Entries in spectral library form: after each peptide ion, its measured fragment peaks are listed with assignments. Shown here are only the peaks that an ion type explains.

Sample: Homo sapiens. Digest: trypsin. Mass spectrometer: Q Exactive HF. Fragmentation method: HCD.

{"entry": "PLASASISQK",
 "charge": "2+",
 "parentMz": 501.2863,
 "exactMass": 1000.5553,
 "msms": [[101.072, 128, "Imm-Q"], [101.108, 129, "Imm-K"], [129.103, 999, "y1-18"], [130.087, 286, "y1-17"], [147.113, 965, "y1"], [183.150, 557, "a2"], [211.145, 247, "b2"], [258.146, 430, "y2-17"], [344.194, 166, "y3-18"], [345.178, 222, "y3-17"], [362.205, 322, "y3"], [475.289, 305, "y4"], [720.386, 136, "y7"], [791.430, 412, "y8"], [904.510, 159, "y9"]]}
Chance of being right: 98%

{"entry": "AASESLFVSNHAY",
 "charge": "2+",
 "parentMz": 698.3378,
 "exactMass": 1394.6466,
 "msms": [[102.056, 211, "Imm-E"], [110.072, 999, "Imm-H"], [115.087, 317, "a2"], [120.081, 657, "Imm-F"], [136.076, 774, "Imm-Y"], [143.082, 291, "b2"], [212.103, 221, "b3-18"], [230.114, 182, "b3"], [286.104, 144, "int(SES-18)"], [304.114, 133, "int(SES)"], [341.148, 140, "b4-18"], [390.179, 241, "y3"], [410.178, 145, "int(SNHA)"], [428.181, 92, "b5-18"], [504.219, 109, "y4"], [541.262, 124, "b6-18"], [591.253, 318, "y5"], [688.331, 108, "b7-18"], [690.328, 337, "y6"], [837.394, 458, "y7"], [950.470, 185, "y8"], [1037.506, 240, "y9"]]}
Chance of being right: 99%